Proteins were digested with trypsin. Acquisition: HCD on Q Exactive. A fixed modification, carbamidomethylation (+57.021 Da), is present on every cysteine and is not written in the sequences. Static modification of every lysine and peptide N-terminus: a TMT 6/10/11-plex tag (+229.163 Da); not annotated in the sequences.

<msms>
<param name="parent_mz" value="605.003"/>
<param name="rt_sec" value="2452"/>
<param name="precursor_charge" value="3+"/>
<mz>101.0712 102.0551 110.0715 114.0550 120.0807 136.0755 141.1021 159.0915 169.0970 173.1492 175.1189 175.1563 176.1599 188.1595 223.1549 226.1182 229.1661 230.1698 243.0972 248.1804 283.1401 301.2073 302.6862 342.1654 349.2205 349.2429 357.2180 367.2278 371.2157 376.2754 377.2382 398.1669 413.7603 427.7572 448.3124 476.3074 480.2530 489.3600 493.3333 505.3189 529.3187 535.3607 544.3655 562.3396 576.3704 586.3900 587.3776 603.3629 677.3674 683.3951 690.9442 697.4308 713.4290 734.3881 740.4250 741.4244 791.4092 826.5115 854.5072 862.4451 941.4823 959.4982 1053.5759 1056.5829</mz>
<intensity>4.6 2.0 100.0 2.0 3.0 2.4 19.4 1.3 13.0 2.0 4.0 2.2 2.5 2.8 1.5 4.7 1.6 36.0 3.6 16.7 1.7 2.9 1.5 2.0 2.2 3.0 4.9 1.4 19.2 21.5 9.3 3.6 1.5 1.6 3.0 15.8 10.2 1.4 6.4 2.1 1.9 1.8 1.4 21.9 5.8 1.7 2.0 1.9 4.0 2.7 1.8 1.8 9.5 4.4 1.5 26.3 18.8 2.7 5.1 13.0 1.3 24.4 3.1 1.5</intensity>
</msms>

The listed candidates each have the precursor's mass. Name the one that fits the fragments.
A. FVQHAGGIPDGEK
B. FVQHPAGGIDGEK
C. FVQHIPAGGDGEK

(C)
Series b and y, matched ions: 8 for A, 8 for B and 15 for C.

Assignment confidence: near certain, 99%
Marked peaks: Q immonium 101.07, E immonium 102.06, H immonium 110.07, F immonium 120.08, internal-PA-28 141.10, internal-PA 169.10, internal-PAG 226.12, tag ion 230.17, internal-PAGG 283.14, a1 349.24, b4^2 371.22, y1 376.28, b1 377.24, internal-PAGGD 398.17, b5^2 427.76, a2 448.31, b2 476.31, y8^2 480.25, y2 505.32, y3 562.34, a3 576.37, y4 677.37, a4 713.43, y5 734.39, b4 741.42, y6 791.41, a5 826.51, b5 854.51, y7 862.45, y8-18 941.48, y8 959.50